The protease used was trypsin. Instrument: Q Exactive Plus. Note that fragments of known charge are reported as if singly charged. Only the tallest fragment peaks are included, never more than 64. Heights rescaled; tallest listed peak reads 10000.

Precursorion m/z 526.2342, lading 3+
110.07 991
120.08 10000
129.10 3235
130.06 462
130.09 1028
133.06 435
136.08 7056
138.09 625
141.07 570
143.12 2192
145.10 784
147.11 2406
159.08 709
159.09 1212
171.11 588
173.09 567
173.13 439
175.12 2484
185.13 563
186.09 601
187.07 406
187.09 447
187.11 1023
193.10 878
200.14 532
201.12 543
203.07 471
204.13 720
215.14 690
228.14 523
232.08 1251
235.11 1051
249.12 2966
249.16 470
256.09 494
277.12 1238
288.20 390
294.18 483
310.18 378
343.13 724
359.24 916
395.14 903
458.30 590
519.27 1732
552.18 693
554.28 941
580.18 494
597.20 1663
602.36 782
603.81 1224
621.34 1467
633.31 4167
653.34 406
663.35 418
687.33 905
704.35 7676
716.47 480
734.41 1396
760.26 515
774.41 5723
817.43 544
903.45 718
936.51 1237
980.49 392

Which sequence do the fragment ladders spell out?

The precursor, m/z 526.2342 with charge state 3+, has neutral mass 1575.681 Da.

The y series is read from the C-terminus and starts from water plus a proton (19.018):
y1 175.12: +156.10 = R
y2 288.20: +113.08 = L/I
y3 359.24: +71.04 = A
y4 519.27: +160.03 = C(+57.02)
y5 633.31: +114.04 = N
y6 704.35: +71.04 = A
y7 817.43: +113.08 = L/I
y8 980.49: +163.06 = Y
Gap between the last y ion and the whole peptide (MH+): 596.20 = an unresolved gap

b series, N-terminal residue first, counted from a proton (1.007):
b2 203.07: +202.06 = a gap (could be A + M, or D + S, in either order)
b? 597.20: +394.13 = an unresolved gap
b? 760.26: +163.06 = Y

Partial sequence: <gap 202.06><gap 394.13>YLANC[Carbamidomethyl]ALR. Leu and Ile weigh the same, so both are written L.

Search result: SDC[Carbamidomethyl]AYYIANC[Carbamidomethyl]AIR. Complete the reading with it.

202.06 Da is SD, whose residues add up to 202.059.
394.13 Da is C[Carbamidomethyl]AY, whose residues add up to 394.131.
Its calculated mass is 1575.681 Da, and the precursor gives 1575.681.

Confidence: near certain
Annotation: 175.12 -> y1; 288.20 -> y2; 359.24 -> y3; 519.27 -> y4; 633.31 -> y5; 704.35 -> y6; 817.43 -> y7; 980.49 -> y8; 203.07 -> b2; 597.20 -> b5; 760.26 -> b6; 687.33 -> y6-NH3; 395.14 -> int(C[Carbamidomethyl]AY); 136.08 -> immonium Y